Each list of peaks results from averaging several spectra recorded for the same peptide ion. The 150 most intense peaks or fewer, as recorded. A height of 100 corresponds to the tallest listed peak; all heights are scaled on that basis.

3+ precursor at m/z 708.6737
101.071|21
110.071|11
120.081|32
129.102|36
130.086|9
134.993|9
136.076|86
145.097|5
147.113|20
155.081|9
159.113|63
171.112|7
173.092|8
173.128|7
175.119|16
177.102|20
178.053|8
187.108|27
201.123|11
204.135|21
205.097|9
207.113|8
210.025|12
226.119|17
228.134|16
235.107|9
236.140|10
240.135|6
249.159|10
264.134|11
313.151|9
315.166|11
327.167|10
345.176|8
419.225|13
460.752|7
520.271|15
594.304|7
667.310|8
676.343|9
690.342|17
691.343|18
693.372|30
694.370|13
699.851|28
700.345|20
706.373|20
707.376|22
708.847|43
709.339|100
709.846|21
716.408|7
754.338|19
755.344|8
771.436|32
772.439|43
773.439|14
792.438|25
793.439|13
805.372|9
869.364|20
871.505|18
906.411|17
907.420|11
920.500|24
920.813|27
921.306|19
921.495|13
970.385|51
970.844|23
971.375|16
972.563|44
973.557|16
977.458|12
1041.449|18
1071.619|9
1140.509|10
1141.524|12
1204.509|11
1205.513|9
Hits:
* GFNKFVVQYATDSM(ox)TSQGK (confidence 99%)
Mods: oxidation on M14 | Chemical formula: C93H142N24O31S | Explained intensity: 46% | Protein match: Maltoporin (lamB, P02943) | Organism: Escherichia coli
Assignments:
mz,ion
101.071,Imm-Q
120.081,Imm-F
129.102,y1-H2O
130.086,y1-NH3
136.076,Imm-Y
145.097,internal-AT-CO
147.113,y1
155.081,internal-AT-H2O
173.092,internal-AT
177.102,a2
187.108,y2-NH3
204.135,y2
205.097,b2
207.113,internal-YA-CO
228.134,internal-VQ
235.107,internal-YA
315.166,y3-NH3
419.225,y4
460.752,b8++
520.271,y5
594.304,b5
667.310,y6
676.343,b6-NH3
690.342,y7-CH4SO
693.372,b6
694.370,b6 isotope
754.338,y7
755.344,y7 isotope
792.438,b7
793.439,b7 isotope
805.372,y8-CH4SO
869.364,y8
906.411,y9-CH4SO
907.420,y9-CH4SO isotope
920.500,b8
921.495,b8 isotope
977.458,y10-CH4SO
1041.449,y10
1140.509,y11-CH4SO
1141.524,y11-CH4SO isotope
1204.509,y11
1205.513,y11 isotope

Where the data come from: Organism of origin: Escherichia coli. Fragmentation was carried out by HCD.